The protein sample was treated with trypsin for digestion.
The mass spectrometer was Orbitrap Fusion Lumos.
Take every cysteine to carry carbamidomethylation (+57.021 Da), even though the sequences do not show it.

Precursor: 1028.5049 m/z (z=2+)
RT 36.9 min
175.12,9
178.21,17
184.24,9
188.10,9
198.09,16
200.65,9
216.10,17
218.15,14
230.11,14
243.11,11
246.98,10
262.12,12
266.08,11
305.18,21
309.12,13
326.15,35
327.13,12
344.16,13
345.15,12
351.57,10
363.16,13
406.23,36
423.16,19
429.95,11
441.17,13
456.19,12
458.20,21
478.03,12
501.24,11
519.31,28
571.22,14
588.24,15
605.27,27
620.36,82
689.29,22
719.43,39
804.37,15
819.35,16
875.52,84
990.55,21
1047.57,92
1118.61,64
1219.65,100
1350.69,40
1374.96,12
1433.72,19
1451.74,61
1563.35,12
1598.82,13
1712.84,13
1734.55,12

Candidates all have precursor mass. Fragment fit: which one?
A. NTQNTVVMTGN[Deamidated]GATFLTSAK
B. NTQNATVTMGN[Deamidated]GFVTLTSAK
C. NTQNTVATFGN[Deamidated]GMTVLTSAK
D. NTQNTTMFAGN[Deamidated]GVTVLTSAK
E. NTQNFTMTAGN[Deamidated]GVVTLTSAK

E
Count the b and y ions that match: 9 for A, 11 for B, 10 for C, 14 for D and 19 for E.

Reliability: 0.99
Fragment ions:
m/z 188.10: a2
m/z 198.09: b2-H2O
m/z 216.10: b2
m/z 218.15: y2
m/z 230.11: int TQ
m/z 243.11: int QN
m/z 262.12: int NF
m/z 305.18: y3
m/z 326.15: b3-H2O
m/z 327.13: b3-NH3
m/z 344.16: b3
m/z 345.15: int NFT-H2O
m/z 363.16: int NFT
m/z 406.23: y4
m/z 441.17: b4-NH3
m/z 458.20: b4
m/z 519.31: y5
m/z 588.24: b5-NH3
m/z 605.27: b5
m/z 620.36: y6
m/z 689.29: b6-NH3
m/z 719.43: y7
m/z 819.35: b7-H2O
m/z 875.52: y9
m/z 990.55: y10
m/z 1047.57: y11
m/z 1118.61: y12
m/z 1219.65: y13
m/z 1350.69: y14
m/z 1451.74: y15
m/z 1598.82: y16
m/z 1712.84: y17